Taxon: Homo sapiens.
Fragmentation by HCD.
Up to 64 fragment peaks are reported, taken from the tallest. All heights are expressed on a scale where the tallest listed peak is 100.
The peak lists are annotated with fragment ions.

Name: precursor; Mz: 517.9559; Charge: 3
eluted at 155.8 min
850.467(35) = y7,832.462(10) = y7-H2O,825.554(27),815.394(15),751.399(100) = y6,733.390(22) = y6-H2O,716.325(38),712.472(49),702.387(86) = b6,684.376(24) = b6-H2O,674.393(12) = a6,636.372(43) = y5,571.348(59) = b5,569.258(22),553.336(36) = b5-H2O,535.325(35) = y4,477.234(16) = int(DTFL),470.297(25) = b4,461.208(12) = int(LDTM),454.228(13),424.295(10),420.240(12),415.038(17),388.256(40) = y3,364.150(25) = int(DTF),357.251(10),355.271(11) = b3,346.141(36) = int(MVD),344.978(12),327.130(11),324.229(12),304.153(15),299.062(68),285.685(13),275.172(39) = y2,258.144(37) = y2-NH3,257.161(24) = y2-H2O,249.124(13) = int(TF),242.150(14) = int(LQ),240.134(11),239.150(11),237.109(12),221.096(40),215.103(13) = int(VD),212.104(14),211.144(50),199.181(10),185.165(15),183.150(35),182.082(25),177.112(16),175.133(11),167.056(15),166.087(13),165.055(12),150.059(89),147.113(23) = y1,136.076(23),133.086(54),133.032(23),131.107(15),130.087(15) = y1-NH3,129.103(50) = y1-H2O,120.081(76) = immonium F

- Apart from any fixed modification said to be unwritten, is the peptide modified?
  None to report.

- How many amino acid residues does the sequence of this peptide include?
  Peptide length = 13 residues.

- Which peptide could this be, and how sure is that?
  KLLDTMVDTFLQK [99%]

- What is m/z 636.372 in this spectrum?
  m/z 636.372 is due to y5, that is, the last 5 residues (TFLQK), charge 1+.

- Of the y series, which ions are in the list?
  y1, y2, y3, y4, y5, y6 and y7.

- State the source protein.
  Polyamine-modulated factor 1 (PMF1, Q6P1K2), residues 36 to 48.

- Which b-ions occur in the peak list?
  b3, b4, b5 and b6.